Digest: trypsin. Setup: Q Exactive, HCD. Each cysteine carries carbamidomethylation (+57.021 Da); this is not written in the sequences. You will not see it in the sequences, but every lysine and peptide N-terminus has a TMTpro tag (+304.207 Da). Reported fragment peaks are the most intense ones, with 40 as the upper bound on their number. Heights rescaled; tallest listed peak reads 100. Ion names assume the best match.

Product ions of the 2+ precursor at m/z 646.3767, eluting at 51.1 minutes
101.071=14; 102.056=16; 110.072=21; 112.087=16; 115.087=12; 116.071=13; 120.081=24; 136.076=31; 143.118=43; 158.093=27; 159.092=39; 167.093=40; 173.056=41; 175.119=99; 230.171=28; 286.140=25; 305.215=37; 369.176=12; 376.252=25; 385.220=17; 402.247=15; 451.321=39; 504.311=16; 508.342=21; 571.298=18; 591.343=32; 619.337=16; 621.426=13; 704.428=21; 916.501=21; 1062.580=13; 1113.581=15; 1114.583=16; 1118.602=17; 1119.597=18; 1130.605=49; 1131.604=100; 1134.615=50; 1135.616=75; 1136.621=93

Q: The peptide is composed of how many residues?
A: 10 residues long.

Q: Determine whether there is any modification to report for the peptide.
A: The answer is no.

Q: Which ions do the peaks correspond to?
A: y1 = 175.119; immonium W = 159.092; cleaved tag = 305.215; b4 = 591.343; y1-NH3 = 158.093; b1 = 376.252; b5 = 704.428; y9 = 916.501; y5-NH3 = 571.298; y4-NH3 = 385.220; immonium R-NH3 = 112.087; b3 = 504.311; y4 = 402.247

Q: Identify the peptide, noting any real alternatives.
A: AGASLWGGLR
Conf.: confident, 99%
Alternative assignments: none

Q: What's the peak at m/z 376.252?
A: m/z 376.252 is labelled b1, which refers to the first residue (A), charge 1+.

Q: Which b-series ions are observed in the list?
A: b1, b3, b4 and b5.